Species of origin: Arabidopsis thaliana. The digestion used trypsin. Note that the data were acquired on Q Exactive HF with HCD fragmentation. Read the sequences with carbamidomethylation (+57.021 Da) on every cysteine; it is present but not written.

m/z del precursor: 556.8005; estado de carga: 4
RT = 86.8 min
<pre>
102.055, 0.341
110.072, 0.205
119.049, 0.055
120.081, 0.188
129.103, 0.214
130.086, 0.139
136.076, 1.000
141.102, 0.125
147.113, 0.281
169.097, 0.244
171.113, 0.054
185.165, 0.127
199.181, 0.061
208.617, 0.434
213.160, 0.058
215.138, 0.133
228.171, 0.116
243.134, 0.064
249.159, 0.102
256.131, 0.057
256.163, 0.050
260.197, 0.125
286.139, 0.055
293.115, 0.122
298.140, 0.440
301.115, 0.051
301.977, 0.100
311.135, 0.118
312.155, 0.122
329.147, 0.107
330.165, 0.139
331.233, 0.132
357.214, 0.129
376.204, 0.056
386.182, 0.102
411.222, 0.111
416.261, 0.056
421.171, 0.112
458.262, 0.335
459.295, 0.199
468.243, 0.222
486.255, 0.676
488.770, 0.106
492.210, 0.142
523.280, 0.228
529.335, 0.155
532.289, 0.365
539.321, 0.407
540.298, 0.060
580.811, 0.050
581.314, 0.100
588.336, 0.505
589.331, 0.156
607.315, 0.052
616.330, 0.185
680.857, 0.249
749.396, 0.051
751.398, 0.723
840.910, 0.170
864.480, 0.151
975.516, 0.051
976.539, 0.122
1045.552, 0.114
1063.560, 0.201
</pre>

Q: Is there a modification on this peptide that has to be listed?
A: Modifications to report: none.

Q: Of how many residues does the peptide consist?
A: 19 residues long.

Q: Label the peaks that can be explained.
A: 147.113 -> y(1) +K; 260.197 -> y(2) +I; 331.233 -> y(3) +A; 459.295 -> y(4) +Q; 588.336 -> y(5) +E; 751.398 -> y(6) +Y; 376.204 -> y(6)++; 864.480 -> y(7) +L; 581.314 -> y(10)++ +PAE; 386.182 -> b(3) +FTH; 749.396 -> b(6) +ILH; 976.539 -> b(8) +NL; 488.770 -> b(8)++; 1063.560 -> b(9) +S; 532.289 -> b(9)++; 580.811 -> b(10)++ +P; 616.330 -> b(11)++ +A; 411.222 -> b(11)+++; 680.857 -> b(12)++ +E; 129.103 -> y(1)-H2O; 130.086 -> y(1)-NH3; 975.516 -> y(8)-H2O; 1045.552 -> b(9)-H2O; 523.280 -> b(9)-H2O++; 141.102 -> PA-CO internal; 169.097 -> PA internal; 215.138 -> EL-CO internal; 243.134 -> EL internal; 256.131 -> SPA internal; 293.115 -> YE internal; 298.140 -> PAE internal; 311.135 -> EQA-H2O internal; 329.147 -> EQA internal; 421.171 -> YEQ internal; 492.210 -> YEQA internal; 102.055 -> E immonium; 110.072 -> H immonium; 120.081 -> F immonium; 136.076 -> Y immonium

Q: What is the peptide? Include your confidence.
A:
  FTHILHNLSPAELYEQAIK	99%

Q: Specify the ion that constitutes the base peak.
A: Ion Y immonium is the peak at m/z 136.076: the immonium ion of tyrosine.

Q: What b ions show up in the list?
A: b3, b6, b8, b9, b10, b11 and b12.

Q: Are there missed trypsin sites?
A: No.

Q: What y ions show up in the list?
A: y1, y2, y3, y4, y5, y6, y7 and y10.